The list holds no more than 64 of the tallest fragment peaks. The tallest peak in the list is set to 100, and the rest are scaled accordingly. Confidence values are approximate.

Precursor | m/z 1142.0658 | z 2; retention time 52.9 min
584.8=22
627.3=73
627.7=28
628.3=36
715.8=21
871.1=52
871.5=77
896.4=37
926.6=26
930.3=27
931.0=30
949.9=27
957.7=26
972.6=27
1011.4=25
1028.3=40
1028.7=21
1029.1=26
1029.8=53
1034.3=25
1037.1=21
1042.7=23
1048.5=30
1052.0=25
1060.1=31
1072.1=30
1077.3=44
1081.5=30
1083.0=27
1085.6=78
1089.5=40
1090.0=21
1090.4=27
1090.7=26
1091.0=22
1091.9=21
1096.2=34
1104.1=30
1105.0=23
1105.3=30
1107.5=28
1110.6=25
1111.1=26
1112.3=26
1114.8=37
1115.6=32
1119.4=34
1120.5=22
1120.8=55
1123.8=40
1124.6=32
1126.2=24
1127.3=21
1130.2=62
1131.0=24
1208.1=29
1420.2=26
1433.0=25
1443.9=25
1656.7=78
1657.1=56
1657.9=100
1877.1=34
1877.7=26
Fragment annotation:
627.3,y5
871.1,y15²⁺
972.6,y8
1085.6,y19²⁺
1110.6,y9-H2O
1656.7,b15
1877.1,b17
Proposed peptide: IINSDNVQEAARETDGYFIK
Estimated probability: 0.90
Modified residues: none; Precursor mass error: -0.4 ppm; Explained intensity: 17%; Cleavages seen: 5 of 19; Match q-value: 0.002; Neutral mass: 2282.117 Da

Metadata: The biological material was derived from Arabidopsis thaliana. Sample conditions: strain: Col-0; material: seedlings; time: 12 days growth; extract: Strep-Tactin affinity purification of TST-AGO1 complexes. Proteins were cut into peptides with trypsin. Mass spectrometer: Orbitrap Fusion. Fragmentation method: CID. Fragment masses are of low resolution, good to about 0.5 m/z.